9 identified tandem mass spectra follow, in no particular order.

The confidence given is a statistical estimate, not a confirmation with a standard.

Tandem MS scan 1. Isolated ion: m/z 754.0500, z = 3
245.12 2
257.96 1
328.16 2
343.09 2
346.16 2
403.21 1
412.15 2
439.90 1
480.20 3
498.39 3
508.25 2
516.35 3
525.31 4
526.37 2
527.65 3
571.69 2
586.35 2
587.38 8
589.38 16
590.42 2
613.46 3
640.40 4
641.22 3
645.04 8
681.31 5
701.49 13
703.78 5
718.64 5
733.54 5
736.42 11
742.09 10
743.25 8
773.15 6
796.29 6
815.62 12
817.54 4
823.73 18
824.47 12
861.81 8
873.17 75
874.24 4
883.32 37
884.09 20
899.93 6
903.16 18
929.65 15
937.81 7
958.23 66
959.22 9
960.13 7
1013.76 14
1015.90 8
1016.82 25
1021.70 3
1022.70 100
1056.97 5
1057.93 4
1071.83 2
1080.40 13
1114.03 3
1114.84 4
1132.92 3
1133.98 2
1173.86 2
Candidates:
1. TDEGLDEVIDWIERDTLLK	99%
Mass error: +0.5 ppm; Matched intensity: 54%; Taxon: Staphylococcus aureus; Precursor neutral mass: 2259.128 Da; Order taken from the database: E7-V8, W11-R14, D15-K19
Peak labels: 1022.70 (y(17)++) | 873.17 (y(14)++) | 958.23 (y(16)++) | 589.38 (y(5)) | 929.65 (y(15)++) | 1013.76 (y(17)-H2O++) | 701.49 (y(11)++) | 1080.40 (y(18)++) | 815.62 (y(13)++) | 742.09 (y(12)-H2O++ or b(7)-H2O) | 645.04 (y(10)++) | 587.38 (y(9)++) | 516.35 (b(5)) | 590.42 (y(5) isotope) | 1173.86 (y(9)) | 346.16 (b(3))

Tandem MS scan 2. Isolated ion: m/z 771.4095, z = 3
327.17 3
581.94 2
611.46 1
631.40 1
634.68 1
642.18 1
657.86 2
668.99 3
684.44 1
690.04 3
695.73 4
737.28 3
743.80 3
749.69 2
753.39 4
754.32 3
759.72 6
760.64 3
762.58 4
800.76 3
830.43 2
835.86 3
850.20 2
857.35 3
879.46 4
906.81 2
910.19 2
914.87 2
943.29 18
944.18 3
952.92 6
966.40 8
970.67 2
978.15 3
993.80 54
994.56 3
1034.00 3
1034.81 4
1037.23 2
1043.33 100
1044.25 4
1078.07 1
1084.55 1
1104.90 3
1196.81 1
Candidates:
1. NIVTGDILDLHEVFEDNKIK	90%
Mass error: +0.3 ppm; Matched intensity: 62%; Taxon: Staphylococcus aureus; Precursor neutral mass: 2311.207 Da; Order taken from the database: N1-I2, G5-I7, D9-K20
Peak labels: 1043.33 (y(18)++) | 993.80 (y(17)++) | 943.29 (y(16)++) | 743.80 (y(12)++) | 327.17 (b(3)) | 800.76 (y(13)++)

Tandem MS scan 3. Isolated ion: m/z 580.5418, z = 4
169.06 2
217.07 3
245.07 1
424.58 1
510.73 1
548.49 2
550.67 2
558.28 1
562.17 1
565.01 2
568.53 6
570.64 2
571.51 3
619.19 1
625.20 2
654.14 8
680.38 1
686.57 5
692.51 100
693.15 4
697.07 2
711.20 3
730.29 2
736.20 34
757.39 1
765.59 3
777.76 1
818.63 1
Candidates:
1. LMDSTELHDKLWNNAQYLK	90%
Mass error: +0.7 ppm; Matched intensity: 75%; Taxon: Staphylococcus aureus; Precursor neutral mass: 2318.138 Da; Order taken from the database: L1-M2, S4-L7, H8-K19
Peak labels: 692.51 (y(17)+++) | 736.20 (y(6) or y(18)+++) | 654.14 (y(16)+++) | 217.07 (a(2)) | 765.59 (y(12)++)

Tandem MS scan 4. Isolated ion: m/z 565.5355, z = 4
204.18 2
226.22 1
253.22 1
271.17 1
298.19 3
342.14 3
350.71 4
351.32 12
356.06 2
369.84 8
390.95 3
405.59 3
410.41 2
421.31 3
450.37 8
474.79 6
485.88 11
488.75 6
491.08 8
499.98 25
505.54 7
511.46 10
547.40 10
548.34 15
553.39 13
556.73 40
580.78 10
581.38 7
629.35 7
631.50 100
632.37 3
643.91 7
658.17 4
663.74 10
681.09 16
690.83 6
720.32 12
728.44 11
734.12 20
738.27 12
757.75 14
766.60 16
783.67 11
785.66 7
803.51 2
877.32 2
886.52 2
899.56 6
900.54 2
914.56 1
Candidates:
1. GNVKETVGNVTDNKNLENEGK	90%
Mass error: -0.4 ppm; Matched intensity: 50%; Taxon: Staphylococcus aureus; Precursor neutral mass: 2258.113 Da; Order taken from the database: G1-V3, K4-T6, D12-E19, G20-K21
Peak labels: 631.50 (y(11)++) | 499.98 (b(10)++) | 766.60 (y(14)++) | 681.09 (y(12)++) | 738.27 (y(13)++) | 720.32 (b(14)-NH3++ or b(14)-H2O++) | 728.44 (b(7)) | 580.78 (y(10)++) | 663.74 (y(18)+++) | 511.46 (y(14)+++) | 450.37 (b(9)++) | 629.35 (b(6)) | 899.56 (b(9)) | 900.54 (b(9) isotope) | 204.18 (y(2)) | 271.17 (b(3))

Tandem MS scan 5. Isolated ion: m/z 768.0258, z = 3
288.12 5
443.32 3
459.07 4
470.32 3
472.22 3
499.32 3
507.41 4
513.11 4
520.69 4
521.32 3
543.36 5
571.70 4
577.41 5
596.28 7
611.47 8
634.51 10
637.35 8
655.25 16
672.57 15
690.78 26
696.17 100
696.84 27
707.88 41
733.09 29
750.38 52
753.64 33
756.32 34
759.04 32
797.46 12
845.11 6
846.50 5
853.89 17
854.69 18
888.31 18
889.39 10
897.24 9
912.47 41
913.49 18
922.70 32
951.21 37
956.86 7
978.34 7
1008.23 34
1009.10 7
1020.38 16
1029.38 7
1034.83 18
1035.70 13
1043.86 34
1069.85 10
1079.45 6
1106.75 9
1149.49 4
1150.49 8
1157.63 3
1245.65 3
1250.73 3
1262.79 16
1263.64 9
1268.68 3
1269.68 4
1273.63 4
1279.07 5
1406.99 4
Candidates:
1. TDANGHYEFGGLKDGETYTVK	99%
Mass error: +0.3 ppm; Matched intensity: 59%; Taxon: Staphylococcus aureus; Precursor neutral mass: 2301.056 Da; Order taken from the database: T1-D2, Y7-E8, F9-G11, G15-E16, T19-K21
Peak labels: 696.17 (b(13)++ or y(19)+++) | 707.88 (y(13)++) | 912.47 (y(8)) | 951.21 (y(17)++) | 1008.23 (y(18)++) | 1043.86 (y(19)++) | 753.64 (b(14)++) | 922.70 (y(16)++) | 913.49 (y(8) isotope) | 888.31 (b(8)) | 853.89 (y(15)++) | 1020.38 (b(19)-H2O++ or b(19)-NH3++) | 1262.79 (b(12)) | 672.57 (y(18)+++) | 797.46 (y(7)) | 889.39 (b(8) isotope) | 634.51 (y(12)++ or y(17)+++) | 897.24 (b(17)++) | 1263.64 (b(12) isotope) | 611.47 (y(5)) | 978.34 (b(18)++) | 596.28 (b(6)) | 845.11 (y(15)-H2O++) | 846.50 (b(16)++) | 577.41 (y(10)++) | 288.12 (b(3)) | 1149.49 (b(11)) | 459.07 (b(5)) | 1250.73 (y(12)-NH3) | 1245.65 (b(12)-NH3)

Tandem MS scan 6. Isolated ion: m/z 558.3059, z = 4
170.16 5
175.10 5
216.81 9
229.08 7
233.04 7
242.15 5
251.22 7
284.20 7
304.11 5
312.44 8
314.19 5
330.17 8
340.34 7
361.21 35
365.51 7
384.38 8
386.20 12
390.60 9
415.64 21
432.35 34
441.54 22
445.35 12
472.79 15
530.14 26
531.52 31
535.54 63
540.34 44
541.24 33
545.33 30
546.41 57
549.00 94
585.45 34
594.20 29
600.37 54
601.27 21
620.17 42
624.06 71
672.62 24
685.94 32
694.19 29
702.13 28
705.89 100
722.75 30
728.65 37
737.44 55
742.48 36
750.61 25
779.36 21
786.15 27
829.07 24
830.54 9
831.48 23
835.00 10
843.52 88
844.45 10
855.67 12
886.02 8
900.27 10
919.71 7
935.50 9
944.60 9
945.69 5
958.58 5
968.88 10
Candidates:
1. KNEMINNFIKPGLADLAVSR	98%
Mass error: +0.2 ppm; Matched intensity: 28%; Taxon: Staphylococcus aureus; Precursor neutral mass: 2229.194 Da; Order taken from the database: K1-L13, V18-S19
Peak labels: 843.52 (b(15)++) | 624.06 (b(17)+++) | 600.37 (b(16)+++) | 361.21 (y(3)) | 432.35 (y(4)) | 545.33 (y(5)) | 694.19 (y(13)++ or b(12)++) | 786.15 (b(14)++) | 750.61 (b(13)++) | 855.67 (y(16)-H2O++) | 900.27 (b(16)++) | 216.81 (y(4)++) | 935.50 (b(17)++) | 175.10 (y(1))

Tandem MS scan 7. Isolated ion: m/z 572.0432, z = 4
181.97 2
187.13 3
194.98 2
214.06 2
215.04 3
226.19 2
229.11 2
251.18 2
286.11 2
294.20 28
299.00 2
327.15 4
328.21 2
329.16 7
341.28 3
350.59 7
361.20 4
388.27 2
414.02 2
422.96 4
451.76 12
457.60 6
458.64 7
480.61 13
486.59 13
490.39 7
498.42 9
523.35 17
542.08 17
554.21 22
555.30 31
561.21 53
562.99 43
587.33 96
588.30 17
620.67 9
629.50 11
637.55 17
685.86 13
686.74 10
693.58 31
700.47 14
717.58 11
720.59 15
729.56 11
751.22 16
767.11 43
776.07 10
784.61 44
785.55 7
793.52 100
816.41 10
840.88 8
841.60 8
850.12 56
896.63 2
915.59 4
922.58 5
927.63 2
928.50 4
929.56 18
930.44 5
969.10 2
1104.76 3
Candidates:
1. QHDVKGDVYQSLSQLPESVR	90%
Mass error: -0.5 ppm; Matched intensity: 45%; Taxon: Staphylococcus aureus; Precursor neutral mass: 2284.144 Da; Order taken from the database: Q1-S11, S18-R20
Peak labels: 793.52 (b(14)++) | 587.33 (y(5)) | 850.12 (b(15)++) | 784.61 (b(14)-H2O++) | 294.20 (y(5)++) | 588.30 (y(5) isotope) | 720.59 (b(13)-H2O++) | 700.47 (y(6)) | 685.86 (b(12)++) | 729.56 (b(13)++) | 629.50 (b(11)++) | 490.39 (y(4)) | 915.59 (y(8)) | 361.20 (y(3))

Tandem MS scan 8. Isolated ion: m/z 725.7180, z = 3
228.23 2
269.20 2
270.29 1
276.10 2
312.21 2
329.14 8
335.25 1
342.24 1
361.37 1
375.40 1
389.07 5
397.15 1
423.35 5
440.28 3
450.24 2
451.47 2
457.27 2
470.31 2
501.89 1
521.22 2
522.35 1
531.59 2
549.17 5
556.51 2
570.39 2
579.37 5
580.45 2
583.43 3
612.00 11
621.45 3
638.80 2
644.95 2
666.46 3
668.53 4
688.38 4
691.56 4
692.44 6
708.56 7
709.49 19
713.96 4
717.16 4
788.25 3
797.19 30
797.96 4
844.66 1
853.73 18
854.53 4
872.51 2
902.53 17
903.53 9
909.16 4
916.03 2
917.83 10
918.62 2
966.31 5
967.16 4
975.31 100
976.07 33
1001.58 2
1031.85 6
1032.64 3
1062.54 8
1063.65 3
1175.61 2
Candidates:
1. IIDQLEQLGYVSSANGSKPR	90%
Mass error: -0.4 ppm; Matched intensity: 42%; Taxon: Staphylococcus aureus; Precursor neutral mass: 2174.132 Da; Order taken from the database: E6-Q7, G9-R20
Peak labels: 975.31 (y(18)++) | 797.19 (y(15)++) | 853.73 (y(16)++) | 612.00 (y(12)++) | 917.83 (y(17)++) | 668.53 (y(13)++)

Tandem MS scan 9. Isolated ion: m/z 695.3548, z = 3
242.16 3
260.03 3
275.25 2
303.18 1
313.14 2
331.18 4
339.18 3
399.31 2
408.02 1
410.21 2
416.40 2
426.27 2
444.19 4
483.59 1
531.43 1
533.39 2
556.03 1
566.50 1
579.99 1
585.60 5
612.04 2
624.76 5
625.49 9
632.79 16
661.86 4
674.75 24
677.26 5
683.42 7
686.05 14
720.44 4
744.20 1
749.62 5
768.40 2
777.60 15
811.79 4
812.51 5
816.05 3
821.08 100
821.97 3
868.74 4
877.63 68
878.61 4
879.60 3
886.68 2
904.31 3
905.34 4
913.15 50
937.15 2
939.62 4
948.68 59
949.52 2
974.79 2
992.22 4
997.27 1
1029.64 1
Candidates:
1. TSAAISNTASDVKEYVGDKK	99%
Mass error: -0.4 ppm; Matched intensity: 72%; Taxon: Staphylococcus aureus; Precursor neutral mass: 2083.043 Da; Order taken from the database: T8-D18
Peak labels: 821.08 (y(15)++) | 877.63 (y(16)++) | 948.68 (y(18)++) | 913.15 (y(17)++) | 632.79 (y(18)+++) | 777.60 (y(14)++) | 625.49 (y(11)-H2O++) | 331.18 (b(4)) | 992.22 (y(19)++) | 444.19 (b(5)) | 905.34 (b(18)++) | 720.44 (y(13)++) | 242.16 (b(3)-H2O) | 260.03 (b(3)) | 275.25 (y(2)) | 426.27 (b(5)-H2O)

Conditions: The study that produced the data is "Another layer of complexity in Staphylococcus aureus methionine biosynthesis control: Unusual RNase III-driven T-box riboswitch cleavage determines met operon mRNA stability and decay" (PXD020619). The sample derives from Staphylococcus aureus subsp. aureus str. Newman. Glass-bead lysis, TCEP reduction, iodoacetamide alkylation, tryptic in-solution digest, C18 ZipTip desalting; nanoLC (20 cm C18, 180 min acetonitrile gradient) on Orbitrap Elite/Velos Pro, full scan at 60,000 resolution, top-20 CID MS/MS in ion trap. Peptides were generated by digestion with trypsin. The fragment scans are low resolution (about ±0.5 m/z).